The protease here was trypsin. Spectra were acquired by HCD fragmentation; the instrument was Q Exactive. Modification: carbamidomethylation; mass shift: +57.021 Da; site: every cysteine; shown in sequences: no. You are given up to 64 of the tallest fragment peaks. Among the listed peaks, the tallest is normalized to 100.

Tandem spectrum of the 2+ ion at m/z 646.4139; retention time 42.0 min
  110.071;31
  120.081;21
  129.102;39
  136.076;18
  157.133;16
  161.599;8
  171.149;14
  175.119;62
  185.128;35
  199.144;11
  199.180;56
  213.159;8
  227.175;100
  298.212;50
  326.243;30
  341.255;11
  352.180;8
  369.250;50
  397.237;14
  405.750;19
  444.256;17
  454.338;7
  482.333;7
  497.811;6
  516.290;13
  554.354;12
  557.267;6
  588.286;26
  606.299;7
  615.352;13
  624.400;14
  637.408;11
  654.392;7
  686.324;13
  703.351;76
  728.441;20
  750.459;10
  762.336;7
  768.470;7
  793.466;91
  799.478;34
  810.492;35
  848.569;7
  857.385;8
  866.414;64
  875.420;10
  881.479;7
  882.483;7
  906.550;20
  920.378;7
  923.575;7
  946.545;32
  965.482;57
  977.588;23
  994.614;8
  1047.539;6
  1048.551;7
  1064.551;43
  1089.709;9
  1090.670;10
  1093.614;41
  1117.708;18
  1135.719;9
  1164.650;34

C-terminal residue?
Arginine, i.e. R.

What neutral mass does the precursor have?
1290.813 Da. Working: subtract the proton mass 1.00728 from the m/z, then multiply by 2.

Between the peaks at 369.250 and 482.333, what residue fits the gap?
Observed 113.083, residue mass 113.084, matched to leucine or isoleucine (L/I).

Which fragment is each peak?
- y1, 175.119
- y4, 444.256
- y7, 810.492
- y7 2+, 405.750
- y8, 923.575
- y9, 994.614
- y9 2+, 497.811
- y10 2+, 554.354
- b2, 185.128
- b3, 298.212
- b4, 369.250
- b5, 482.333
- b8, 848.569
- b11, 1117.708
- y7-NH3, 793.466
- y7-NH3 2+, 397.237
- y8-NH3, 906.550
- y9-NH3, 977.588
- y10-NH3, 1090.670
- a2, 157.133
- a4, 341.255
- a5, 454.338
- a11, 1089.709
- precursor-H2O 2+, 637.408

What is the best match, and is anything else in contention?
ALLALPIRPATR
Posterior probability: 0.99
Apparently also in the isolation window: KAFFALVANGVR, 2+, precursor 646.88. Ions: y5 516.290, y6 615.352, y7 728.441, y8 799.478, y9 946.545, y10 1093.614, y11 1164.650